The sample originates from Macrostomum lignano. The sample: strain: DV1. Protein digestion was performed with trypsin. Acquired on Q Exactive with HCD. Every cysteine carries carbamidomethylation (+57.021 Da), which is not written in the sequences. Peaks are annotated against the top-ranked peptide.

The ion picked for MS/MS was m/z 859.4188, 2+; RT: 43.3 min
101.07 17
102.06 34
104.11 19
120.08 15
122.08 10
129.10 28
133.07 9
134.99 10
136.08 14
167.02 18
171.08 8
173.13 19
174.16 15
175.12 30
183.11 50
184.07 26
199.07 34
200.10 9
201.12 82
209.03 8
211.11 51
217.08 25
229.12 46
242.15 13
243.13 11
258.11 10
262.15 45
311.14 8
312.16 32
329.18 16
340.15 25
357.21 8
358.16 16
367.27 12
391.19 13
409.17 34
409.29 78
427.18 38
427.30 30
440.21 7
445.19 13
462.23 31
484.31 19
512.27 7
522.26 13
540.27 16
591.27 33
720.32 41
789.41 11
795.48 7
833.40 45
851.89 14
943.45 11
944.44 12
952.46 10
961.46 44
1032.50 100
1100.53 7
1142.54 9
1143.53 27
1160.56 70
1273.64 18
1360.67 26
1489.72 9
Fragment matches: 1032.50 = y9; 201.12 = a2; 1160.56 = y10; 211.11 = b2-H2O; 229.12 = b2; 262.15 = y2; 833.40 = y7; 961.46 = y8; 720.32 = y6; 427.18 = b4-H2O; 199.07 = ES-H2O internal; 102.06 = a1; 591.27 = y5; 462.23 = y4; 175.12 = y1; 1143.53 = y10-NH3; 1360.67 = y12; 217.08 = ES internal; 340.15 = b3-H2O; 1273.64 = y11; 101.07 = imm(Q); 358.16 = b3; 540.27 = b5-H2O; 329.18 = SLQ internal; 391.19 = y3; 242.15 = LQ internal; 445.19 = b4; 944.44 = y8-NH3; 943.45 = y8-H2O; 243.13 = LE internal; 1142.54 = y10-H2O; 1489.72 = y13; 200.10 = QA internal
Leading candidate: EVESLQAQLEEAESR
P(correct): 0.99
Modifications: none
Mass error: +3.7 ppm
Intensity explained: 64%
Cleavages seen: 13 of 14
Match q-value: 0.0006